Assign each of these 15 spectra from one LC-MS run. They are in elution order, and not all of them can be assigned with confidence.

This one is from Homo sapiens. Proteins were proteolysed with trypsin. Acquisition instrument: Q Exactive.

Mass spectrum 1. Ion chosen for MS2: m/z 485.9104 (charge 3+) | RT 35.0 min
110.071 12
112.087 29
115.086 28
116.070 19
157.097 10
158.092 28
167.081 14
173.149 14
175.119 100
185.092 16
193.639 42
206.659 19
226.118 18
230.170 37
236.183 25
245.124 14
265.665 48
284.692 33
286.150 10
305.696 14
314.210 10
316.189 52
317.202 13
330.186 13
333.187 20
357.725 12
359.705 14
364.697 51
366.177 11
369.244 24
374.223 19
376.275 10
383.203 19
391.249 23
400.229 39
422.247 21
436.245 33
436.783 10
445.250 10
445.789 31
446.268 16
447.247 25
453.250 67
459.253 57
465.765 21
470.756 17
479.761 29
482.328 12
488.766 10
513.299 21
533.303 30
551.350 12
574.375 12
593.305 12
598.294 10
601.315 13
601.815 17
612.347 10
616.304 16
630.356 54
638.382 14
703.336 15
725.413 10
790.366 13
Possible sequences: {"[+229.1629]-RLS[+79.9663]SSESPQR": 0.98}
Chemical formula: C53[13C]4H100N18[15N]O23P | Mass error: +0.8 ppm | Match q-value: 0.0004
Assignments: 112.09 immonium R-NH3 | 158.09 y1-NH3 | 175.12 y1 | 193.64 b1^2 | 230.17 tag ion | 284.69 b3-H3PO4^2 | 286.15 y2-NH3 | 383.20 y3-NH3 | 400.23 y3 | 436.25 b6-H3PO4^2 | 453.25 precursor-H3PO4^3 | 479.76 b7-H3PO4^2 | 482.33 b2-NH3 | 598.29 y5-H2O | 616.30 y5 | 703.34 y6 | 790.37 y7

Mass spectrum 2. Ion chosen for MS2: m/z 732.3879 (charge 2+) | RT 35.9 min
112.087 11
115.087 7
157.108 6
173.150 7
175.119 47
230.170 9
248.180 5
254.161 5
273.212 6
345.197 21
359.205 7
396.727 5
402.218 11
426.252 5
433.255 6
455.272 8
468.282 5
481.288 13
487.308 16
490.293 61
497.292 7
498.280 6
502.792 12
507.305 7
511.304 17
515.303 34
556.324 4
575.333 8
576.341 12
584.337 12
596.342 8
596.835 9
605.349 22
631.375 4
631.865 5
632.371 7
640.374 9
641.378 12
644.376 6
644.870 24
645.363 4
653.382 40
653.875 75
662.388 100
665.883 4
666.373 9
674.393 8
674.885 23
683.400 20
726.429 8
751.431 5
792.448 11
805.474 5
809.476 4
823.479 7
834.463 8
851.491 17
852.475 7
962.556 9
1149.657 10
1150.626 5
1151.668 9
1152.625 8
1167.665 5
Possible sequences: {"[+229.1629]-DGLPRTPS[+79.9663]RR": 0.50, "[+229.1629]-DGLPRT[+79.9663]PSRR": 0.40}
Localization is not certain.
Assignments, assuming the first: 112.09 immonium R-NH3 | 157.11 y1-H2O | 175.12 y1 | 230.17 tag ion | 345.20 b1 | 402.22 b2 | 426.25 b6-H2O^2 | 487.31 a3 | 497.29 b3-H2O | 511.30 y9-H3PO4^2 | 515.30 b3 | 596.34 b9-H3PO4^2 | 683.40 precursor-H3PO4^2 | 751.43 b5-NH3 | 851.49 b6-H2O | 852.48 b6-NH3

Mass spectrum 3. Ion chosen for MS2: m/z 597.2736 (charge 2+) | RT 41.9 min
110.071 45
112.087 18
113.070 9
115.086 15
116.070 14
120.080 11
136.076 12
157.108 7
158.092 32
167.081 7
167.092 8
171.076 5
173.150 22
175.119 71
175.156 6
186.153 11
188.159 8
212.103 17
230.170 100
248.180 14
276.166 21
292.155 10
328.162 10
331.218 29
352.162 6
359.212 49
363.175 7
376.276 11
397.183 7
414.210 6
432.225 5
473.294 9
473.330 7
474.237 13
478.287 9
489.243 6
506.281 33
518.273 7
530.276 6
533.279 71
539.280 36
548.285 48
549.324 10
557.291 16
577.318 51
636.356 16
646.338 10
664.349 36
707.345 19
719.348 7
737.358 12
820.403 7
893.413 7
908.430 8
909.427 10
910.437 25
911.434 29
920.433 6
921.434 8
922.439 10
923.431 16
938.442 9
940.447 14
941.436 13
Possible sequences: {"[+229.1629]-EFASSS[+79.9663]TR": 0.80, "[+229.1629]-EFASS[+79.9663]STR": 0.10}
Localization is not certain.
Assignments, assuming the first: 112.09 immonium R-NH3 | 120.08 immonium F | 157.11 y1-H2O | 158.09 y1-NH3 | 175.12 y1 | 230.17 tag ion | 276.17 y2 | 331.22 a1 | 359.21 b1 | 478.29 a2 | 506.28 b2 | 548.29 precursor-H3PO4^2 | 549.32 a3 | 577.32 b3 | 636.36 a4 | 646.34 b4-H2O | 664.35 b4 | 737.36 y7-H3PO4 | 820.40 b6-H3PO4

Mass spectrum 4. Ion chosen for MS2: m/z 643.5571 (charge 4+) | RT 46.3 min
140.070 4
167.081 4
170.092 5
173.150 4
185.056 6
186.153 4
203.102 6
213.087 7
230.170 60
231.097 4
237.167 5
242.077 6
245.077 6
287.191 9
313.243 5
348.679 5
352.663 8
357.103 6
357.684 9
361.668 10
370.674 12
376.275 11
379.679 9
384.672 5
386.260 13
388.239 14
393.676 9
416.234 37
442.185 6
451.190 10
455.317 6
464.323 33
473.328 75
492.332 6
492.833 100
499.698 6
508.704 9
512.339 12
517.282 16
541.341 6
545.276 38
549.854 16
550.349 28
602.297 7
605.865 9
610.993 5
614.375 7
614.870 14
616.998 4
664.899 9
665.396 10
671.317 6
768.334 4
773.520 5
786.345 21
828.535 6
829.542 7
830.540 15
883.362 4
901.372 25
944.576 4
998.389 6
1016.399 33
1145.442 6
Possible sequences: {"[+229.1629]-GEEGS[+79.9663]DDDETENGPK[+229.1629]PK[+229.1629]": 0.99}
Chemical formula: C95[13C]12H171N23[15N]3O44P | Mass error: -0.0 ppm
Assignments: 203.10 int. ET-CO | 213.09 int. ET-H2O | 230.17 tag ion | 231.10 int. ET | 237.17 y2^2 | 245.08 int. DE | 287.19 b1 | 376.28 y1 | 388.24 a2 | 416.23 b2 | 455.32 y2-H2O | 464.32 y4^2 | 473.33 y2 | 492.83 y5^2 | 512.34 int. GPK[+229.1629] | 517.28 a3 | 541.34 y6-NH3^2 | 545.28 b3 | 549.85 y6^2 | 602.30 b4 | 605.87 y7-NH3^2 | 614.38 y7^2 | 664.90 y8^2 | 665.40 y8^2 M+1 | 671.32 b5-H3PO4 | 786.35 b6-H3PO4 | 901.37 b7-H3PO4 | 1016.40 b8-H3PO4 | 1145.44 b9-H3PO4

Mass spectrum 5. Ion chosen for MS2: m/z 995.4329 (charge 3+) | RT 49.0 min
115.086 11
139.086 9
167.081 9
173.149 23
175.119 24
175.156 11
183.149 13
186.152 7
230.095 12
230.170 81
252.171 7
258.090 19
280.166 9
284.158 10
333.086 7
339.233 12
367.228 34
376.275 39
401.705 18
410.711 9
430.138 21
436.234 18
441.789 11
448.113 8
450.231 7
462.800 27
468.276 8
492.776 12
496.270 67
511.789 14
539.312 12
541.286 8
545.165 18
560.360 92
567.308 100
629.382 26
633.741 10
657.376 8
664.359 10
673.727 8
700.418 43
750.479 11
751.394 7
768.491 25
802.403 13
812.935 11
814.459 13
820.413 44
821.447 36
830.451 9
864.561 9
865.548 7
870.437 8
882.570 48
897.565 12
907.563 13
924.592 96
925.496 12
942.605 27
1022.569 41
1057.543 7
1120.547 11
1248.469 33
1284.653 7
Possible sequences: {"[+229.1629]-HEAPSS[+79.9663]PISGQPC[+57.0215]GDDQNAS[+79.9663]PSK[+229.1629]": 0.95}
Chemical formula: C111[13C]8H190N32[15N]2O49P2S | Mass error: -1.9 ppm
Assignments: 230.17 tag ion | 284.16 b3^2 | 333.09 int. C[+57.0215]GD | 339.23 a1 | 367.23 b1 | 376.28 y1 | 410.71 b6-H3PO4^2 | 430.14 int. PC[+57.0215]GD | 448.11 int. C[+57.0215]GDD | 468.28 a2 | 496.27 b2 | 539.31 a3 | 545.17 int. PC[+57.0215]GDD | 560.36 y3 | 567.31 b3 | 629.38 y4-H3PO4 | 664.36 b4 | 700.42 y5-H3PO4 | 751.39 b5 | 814.46 y6-H3PO4 | 820.41 b6-H3PO4 | 1057.54 y8-H3PO4

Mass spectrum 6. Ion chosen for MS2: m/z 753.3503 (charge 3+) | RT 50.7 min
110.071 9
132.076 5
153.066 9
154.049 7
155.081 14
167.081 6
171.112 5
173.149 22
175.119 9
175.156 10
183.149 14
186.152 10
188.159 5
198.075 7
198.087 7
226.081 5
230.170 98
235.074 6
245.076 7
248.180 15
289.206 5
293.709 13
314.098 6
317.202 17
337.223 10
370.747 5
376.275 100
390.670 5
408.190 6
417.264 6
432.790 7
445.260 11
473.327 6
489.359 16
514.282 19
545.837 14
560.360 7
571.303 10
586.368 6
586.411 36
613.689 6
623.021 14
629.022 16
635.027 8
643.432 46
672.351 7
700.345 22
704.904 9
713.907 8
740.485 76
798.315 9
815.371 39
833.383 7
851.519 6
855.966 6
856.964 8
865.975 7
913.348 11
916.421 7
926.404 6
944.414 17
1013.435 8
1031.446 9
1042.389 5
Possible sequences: {"[+229.1629]-SQS[+79.9663]GEDESM[+15.9949]NQPGPIK[+229.1629]": 0.99}
Chemical formula: C84[13C]8H151N22[15N]2O37PS | Mass error: -2.2 ppm | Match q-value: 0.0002
Assignments: 155.08 int. PG | 230.17 tag ion | 235.07 int. SM[+15.9949] | 245.08 int. ED | 289.21 a1 | 293.71 y3^2 | 317.20 b1 | 370.75 y5^2 | 376.28 y1 | 417.26 a2 | 445.26 b2 | 489.36 y2 | 514.28 b3-H3PO4 | 571.30 b4-H3PO4 | 586.41 y3 | 643.43 y4 | 700.35 b5-H3PO4 | 740.49 y5 | 798.32 b5 | 815.37 b6-H3PO4 | 851.52 y6-NH3 | 913.35 b6 | 944.41 b7-H3PO4 | 1031.45 b8-H3PO4 | 1042.39 b7

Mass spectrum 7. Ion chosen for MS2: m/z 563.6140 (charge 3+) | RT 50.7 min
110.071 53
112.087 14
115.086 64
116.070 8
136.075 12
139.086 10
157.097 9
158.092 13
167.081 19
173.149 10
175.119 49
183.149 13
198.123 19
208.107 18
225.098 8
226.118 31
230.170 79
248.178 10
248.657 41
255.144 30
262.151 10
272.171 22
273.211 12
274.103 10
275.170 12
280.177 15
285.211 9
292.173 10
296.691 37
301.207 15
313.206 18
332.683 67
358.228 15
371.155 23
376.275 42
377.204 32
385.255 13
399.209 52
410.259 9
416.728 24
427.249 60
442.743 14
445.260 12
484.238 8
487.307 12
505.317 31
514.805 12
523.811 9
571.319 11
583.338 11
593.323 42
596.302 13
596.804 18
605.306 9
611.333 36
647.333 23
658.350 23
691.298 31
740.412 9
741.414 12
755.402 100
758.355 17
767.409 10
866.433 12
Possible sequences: {"[+229.1629]-AGSPS[+79.9663]PQPSGELPR": 0.60, "[+229.1629]-AGS[+79.9663]PSPQPSGELPR": 0.35}
Localization is not certain.
Assignments, assuming the first: 112.09 immonium R-NH3 | 158.09 y1-NH3 | 175.12 y1 | 230.17 tag ion | 255.14 y2-NH3 | 272.17 y2 | 273.21 a1 | 274.10 int. SGE | 301.21 b1 | 358.23 b2 | 371.16 int. PSGE | 385.26 y3 | 427.25 b3-H2O | 445.26 b3 | 484.24 int. PSGEL | 571.32 y5 | 611.33 b5-H3PO4 | 658.35 y6 | 691.30 b5-H2O | 755.40 y7 | 866.43 y8-NH3

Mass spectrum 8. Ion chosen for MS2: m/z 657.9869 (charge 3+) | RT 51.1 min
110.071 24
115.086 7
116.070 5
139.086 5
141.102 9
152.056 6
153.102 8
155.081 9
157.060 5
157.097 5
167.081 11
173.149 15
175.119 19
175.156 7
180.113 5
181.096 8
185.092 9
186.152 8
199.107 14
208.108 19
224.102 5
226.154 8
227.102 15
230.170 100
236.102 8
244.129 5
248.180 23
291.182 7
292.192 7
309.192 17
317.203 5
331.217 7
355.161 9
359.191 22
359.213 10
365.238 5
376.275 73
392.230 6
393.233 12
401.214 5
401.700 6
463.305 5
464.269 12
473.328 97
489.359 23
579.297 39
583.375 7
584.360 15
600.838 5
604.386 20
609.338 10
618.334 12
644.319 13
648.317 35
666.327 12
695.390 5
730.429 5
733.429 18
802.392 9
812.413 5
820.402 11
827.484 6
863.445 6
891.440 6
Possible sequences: {"[+229.1629]-YADSPGASS[+79.9663]PEQPK[+229.1629]": 0.75, "[+229.1629]-YADSPGAS[+79.9663]SPEQPK[+229.1629]": 0.20}
Localization is not certain.
Assignments, assuming the first: 230.17 tag ion | 355.16 int. PEQ | 365.24 a1 | 376.28 y1 | 393.23 b1 | 464.27 b2 | 473.33 y2 | 579.30 b3 | 583.38 y3-H2O | 584.36 y3-NH3 | 648.32 b4-H2O | 666.33 b4 | 730.43 y4 | 802.39 b6-H2O | 820.40 b6 | 827.48 y5 | 863.45 a7 | 891.44 b7

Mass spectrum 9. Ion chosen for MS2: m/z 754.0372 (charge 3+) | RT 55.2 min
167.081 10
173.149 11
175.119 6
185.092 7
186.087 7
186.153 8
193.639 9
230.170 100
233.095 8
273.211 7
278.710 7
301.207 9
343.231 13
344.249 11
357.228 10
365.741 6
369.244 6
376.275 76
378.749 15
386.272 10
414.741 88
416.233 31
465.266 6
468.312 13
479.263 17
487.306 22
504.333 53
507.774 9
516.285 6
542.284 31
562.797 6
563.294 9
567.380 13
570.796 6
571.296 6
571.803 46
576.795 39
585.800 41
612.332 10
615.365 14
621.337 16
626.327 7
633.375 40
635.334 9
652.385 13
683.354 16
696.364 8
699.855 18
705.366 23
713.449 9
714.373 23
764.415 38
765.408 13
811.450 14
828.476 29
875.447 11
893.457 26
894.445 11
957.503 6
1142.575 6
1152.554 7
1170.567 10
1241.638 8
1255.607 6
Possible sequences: {"[+229.1629]-RVVEDEGS[+79.9663]SVEMEQK[+229.1629]": 0.90, "[+229.1629]-RVVEDEGSS[+79.9663]VEMEQK[+229.1629]": 0.10}
Localization is not certain.
Chemical formula: C85[13C]8H157N22[15N]2O36PS | Mass error: +1.7 ppm
Assignments, assuming the first: 193.64 b1^2 | 230.17 tag ion | 357.23 b4^2 | 376.28 y1 | 386.27 b1 | 414.74 b5^2 | 468.31 b2-NH3 | 479.26 b6^2 | 487.31 y2-NH3 | 504.33 y2 | 507.77 b7^2 | 542.28 b8-H3PO4^2 | 567.38 b3-NH3 | 585.80 b9-H3PO4^2 | 615.37 y3-H2O | 633.38 y3 | 635.33 b10-H3PO4^2 | 699.86 b11-H3PO4^2 | 713.45 b4 | 764.42 y4 | 811.45 b5-NH3 | 828.48 b5 | 875.45 y5-H2O | 893.46 y5

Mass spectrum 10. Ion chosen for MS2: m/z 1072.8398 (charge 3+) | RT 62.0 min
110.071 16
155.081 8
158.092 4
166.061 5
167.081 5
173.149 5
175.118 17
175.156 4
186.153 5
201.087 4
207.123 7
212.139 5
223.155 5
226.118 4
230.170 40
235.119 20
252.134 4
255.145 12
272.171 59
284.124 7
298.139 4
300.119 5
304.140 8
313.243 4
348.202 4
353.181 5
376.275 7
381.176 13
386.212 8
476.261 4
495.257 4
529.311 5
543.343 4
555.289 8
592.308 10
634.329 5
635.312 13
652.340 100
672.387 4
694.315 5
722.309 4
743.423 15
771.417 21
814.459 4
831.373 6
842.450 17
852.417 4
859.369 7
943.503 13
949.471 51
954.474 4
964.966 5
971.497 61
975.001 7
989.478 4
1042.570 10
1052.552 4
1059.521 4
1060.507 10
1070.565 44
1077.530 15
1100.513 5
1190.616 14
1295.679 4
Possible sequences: {"[+42.0106]-ADANK[+229.1629]AEVPGATGGDS[+79.9663]PHLQPAEPPGEPR": 0.95, "[+42.0106]-ADANK[+229.1629]AEVPGAT[+79.9663]GGDSPHLQPAEPPGEPR": 0.05}
Localization is not certain.
Chemical formula: C131[13C]4H212N38[15N]O50P | Mass error: -3.5 ppm
Assignments, assuming the first: 110.07 immonium H | 155.08 int. PG | 158.09 y1-NH3 | 175.12 y1 | 201.09 a2 | 207.12 int. PH-CO | 226.12 int. QP | 230.17 tag ion | 235.12 int. PH | 252.13 int. PPG | 255.15 y2-NH3 | 272.17 y2 | 284.12 int. PGE | 298.14 int. PAE | 300.12 b3 | 348.20 int. PHL | 381.18 int. EPPG | 386.21 b5^2 | 476.26 int. PHLQ | 543.34 int. ANK[+229.1629] | 555.29 y5 | 634.33 y6-H2O | 635.31 y6-NH3 | 652.34 y6 | 672.39 int. NK[+229.1629]AE | 743.42 a5 | 771.42 b5 | 814.46 a6 | 842.45 b6 | 852.42 y8 | 943.50 a7 | 949.47 y9 | 954.47 b7-NH3 | 964.97 b18-H3PO4^2 | 971.50 b7 | 1042.57 a8 | 1052.55 b8-H2O | 1059.52 y10-H2O | 1060.51 y10-NH3 | 1070.57 b8 | 1077.53 y10 | 1190.62 y11 | 1295.68 b11

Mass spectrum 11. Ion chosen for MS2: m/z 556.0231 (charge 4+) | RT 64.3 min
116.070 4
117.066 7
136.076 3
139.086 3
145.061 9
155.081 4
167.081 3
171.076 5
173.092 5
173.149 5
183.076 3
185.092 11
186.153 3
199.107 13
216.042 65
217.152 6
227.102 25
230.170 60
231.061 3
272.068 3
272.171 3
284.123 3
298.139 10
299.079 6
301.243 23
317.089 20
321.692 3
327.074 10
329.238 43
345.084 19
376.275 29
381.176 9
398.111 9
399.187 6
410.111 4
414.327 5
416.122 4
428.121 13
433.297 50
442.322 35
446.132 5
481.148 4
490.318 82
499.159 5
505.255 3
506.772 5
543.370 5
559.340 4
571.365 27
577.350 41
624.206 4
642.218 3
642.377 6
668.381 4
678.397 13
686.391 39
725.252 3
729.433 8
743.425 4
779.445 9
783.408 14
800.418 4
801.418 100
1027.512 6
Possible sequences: {"[+229.1629]-VLEDDPEAT[+79.9663]YTTSGGK[+229.1629]": 0.90, "[+229.1629]-VLEDDPEATY[+79.9663]TTSGGK[+229.1629]": 0.05}
Localization is not certain.
Chemical formula: C87[13C]8H152N19[15N]2O37P | Mass error: +1.3 ppm
Assignments, assuming the first: 117.07 int. SG-CO | 136.08 immonium Y | 145.06 int. SG | 199.11 int. PE-CO | 217.15 y2^2 | 227.10 int. PE | 230.17 tag ion | 231.06 int. DD | 298.14 int. PEA | 301.24 a1 | 317.09 int. T[+79.9663]Y-CO | 327.07 int. T[+79.9663]Y-H2O | 329.24 b1 | 345.08 int. T[+79.9663]Y | 376.28 y1 | 398.11 int. AT[+79.9663]Y-H2O | 414.33 a2 | 416.12 int. AT[+79.9663]Y | 428.12 int. T[+79.9663]YT-H2O | 433.30 y2 | 442.32 b2 | 446.13 int. T[+79.9663]YT | 490.32 y3 | 543.37 a3 | 559.34 y4-H2O | 571.37 b3 | 577.35 y4 | 642.22 int. PEAT[+79.9663]Y | 668.38 b4-H2O | 678.40 y5 | 686.39 b4 | 779.45 y6 | 783.41 b5-H2O | 801.42 b5 | 1027.51 b7

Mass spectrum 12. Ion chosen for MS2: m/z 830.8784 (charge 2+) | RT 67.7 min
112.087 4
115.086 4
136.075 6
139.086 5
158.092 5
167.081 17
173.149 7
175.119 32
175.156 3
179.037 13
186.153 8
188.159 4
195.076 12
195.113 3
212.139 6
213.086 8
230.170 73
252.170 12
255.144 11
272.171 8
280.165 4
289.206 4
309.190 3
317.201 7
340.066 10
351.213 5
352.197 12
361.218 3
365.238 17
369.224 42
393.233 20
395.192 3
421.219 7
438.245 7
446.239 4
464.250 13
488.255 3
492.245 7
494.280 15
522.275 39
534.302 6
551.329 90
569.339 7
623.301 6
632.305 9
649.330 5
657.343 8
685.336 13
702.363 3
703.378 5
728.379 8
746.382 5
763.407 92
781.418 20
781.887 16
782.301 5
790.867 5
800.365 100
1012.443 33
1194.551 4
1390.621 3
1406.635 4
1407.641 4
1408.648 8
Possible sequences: {"[+229.1629]-YEYDPDIS[+79.9663]PPR": 0.99}
Chemical formula: C69[13C]4H107N15[15N]O26P | Mass error: +2.3 ppm
Assignments: 112.09 immonium R-NH3 | 136.08 immonium Y | 158.09 y1-NH3 | 175.12 y1 | 195.11 int. PP | 213.09 int. DP | 230.17 tag ion | 255.14 y2-NH3 | 272.17 y2 | 351.21 y3-H2O | 352.20 y3-NH3 | 365.24 a1 | 369.22 y3 | 393.23 b1 | 438.25 y4-H3PO4 | 494.28 a2 | 522.28 b2 | 551.33 y5-H3PO4 | 657.34 a3 | 685.34 b3 | 763.41 y7-H3PO4 | 781.89 precursor-H3PO4^2 | 800.37 b4 | 1012.44 b6 | 1194.55 b8-H3PO4

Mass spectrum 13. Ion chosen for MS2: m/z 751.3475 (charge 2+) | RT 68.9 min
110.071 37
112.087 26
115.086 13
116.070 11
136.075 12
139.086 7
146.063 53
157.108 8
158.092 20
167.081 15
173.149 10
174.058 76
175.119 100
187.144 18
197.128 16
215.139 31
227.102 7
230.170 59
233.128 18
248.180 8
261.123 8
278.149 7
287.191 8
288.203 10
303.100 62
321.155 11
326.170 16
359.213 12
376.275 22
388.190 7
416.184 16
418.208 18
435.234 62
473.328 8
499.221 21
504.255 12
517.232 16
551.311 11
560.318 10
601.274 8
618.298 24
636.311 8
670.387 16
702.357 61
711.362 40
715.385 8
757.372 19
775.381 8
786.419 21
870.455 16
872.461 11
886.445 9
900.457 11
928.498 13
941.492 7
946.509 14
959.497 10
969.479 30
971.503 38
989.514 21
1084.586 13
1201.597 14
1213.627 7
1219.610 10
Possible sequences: {"[+42.0106]-MEITIRNS[+79.9663]PYR": 0.99}
Chemical formula: C61H101N18O22PS | Mass error: +0.6 ppm | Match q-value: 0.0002
Assignments: 112.09 immonium R-NH3 | 136.08 immonium Y | 146.06 a1 | 157.11 y1-H2O | 158.09 y1-NH3 | 174.06 b1 | 175.12 y1 | 187.14 int. IT-CO | 197.13 int. IT-H2O | 215.14 int. IT | 233.13 int. PY-CO | 261.12 int. PY | 303.10 b2 | 321.16 y2-NH3 | 388.19 a3 | 416.18 b3 | 418.21 y3-NH3 | 435.23 y3 | 499.22 b4-H2O | 504.26 y4-H3PO4 | 517.23 b4 | 551.31 y9-H3PO4^2 | 618.30 y5-H3PO4 | 702.36 precursor-H3PO4^2 | 786.42 b6 | 872.46 a7 | 900.46 b7 | 969.48 b8-H3PO4

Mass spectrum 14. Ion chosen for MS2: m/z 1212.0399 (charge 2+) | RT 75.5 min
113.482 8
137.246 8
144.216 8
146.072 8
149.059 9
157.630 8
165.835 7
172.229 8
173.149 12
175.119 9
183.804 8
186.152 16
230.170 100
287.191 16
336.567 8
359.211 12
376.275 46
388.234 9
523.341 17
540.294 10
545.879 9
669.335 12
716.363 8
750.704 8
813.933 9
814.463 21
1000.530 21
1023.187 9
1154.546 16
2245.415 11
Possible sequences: {"[+229.1629]-GPSS[+79.9663]EGPEEEDGEGFSFK[+229.1629]": 0.55, "[+229.1629]-GPS[+79.9663]SEGPEEEDGEGFSFK[+229.1629]": 0.35}
Localization is not certain.
Assignments, assuming the first: 230.17 tag ion | 287.19 b1 | 376.28 y1 | 523.34 y2 | 540.29 b4-H3PO4 | 669.34 b5-H3PO4 | 814.46 y5 | 1000.53 y7

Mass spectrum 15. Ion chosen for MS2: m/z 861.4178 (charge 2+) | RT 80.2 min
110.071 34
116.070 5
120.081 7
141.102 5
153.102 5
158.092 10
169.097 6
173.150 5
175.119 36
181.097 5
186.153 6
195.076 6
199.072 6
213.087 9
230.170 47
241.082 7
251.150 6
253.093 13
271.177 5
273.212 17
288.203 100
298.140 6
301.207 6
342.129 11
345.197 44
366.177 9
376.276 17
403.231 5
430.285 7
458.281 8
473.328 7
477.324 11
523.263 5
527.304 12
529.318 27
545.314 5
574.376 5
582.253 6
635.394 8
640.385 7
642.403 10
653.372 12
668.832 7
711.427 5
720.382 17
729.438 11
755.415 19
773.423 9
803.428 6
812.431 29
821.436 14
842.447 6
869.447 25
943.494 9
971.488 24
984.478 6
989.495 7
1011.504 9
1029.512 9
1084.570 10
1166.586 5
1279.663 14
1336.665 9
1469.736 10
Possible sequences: {"[+229.1629]-DIS[+79.9663]LDSELHDLR": 0.98}
Chemical formula: C67[13C]4H118N18[15N]O28P | Mass error: -1.5 ppm | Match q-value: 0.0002
Assignments: 110.07 immonium H | 158.09 y1-NH3 | 175.12 y1 | 230.17 tag ion | 251.15 int. LH | 253.09 int. HD | 271.18 y2-NH3 | 288.20 y2 | 345.20 b1 | 366.18 int. LHD | 403.23 y3 | 430.29 a2 | 458.28 b2 | 523.26 y4-NH3 | 527.30 b3-H3PO4 | 640.39 b4-H3PO4 | 653.37 y5 | 668.83 b10-H3PO4^2 | 755.42 b5-H3PO4 | 812.43 precursor-H3PO4^2 | 842.45 b6-H3PO4 | 869.45 y7 | 971.49 b7-H3PO4 | 984.48 y8 | 1084.57 b8-H3PO4 | 1166.59 y10-H3PO4 | 1279.66 y11-H3PO4 | 1336.67 b10-H3PO4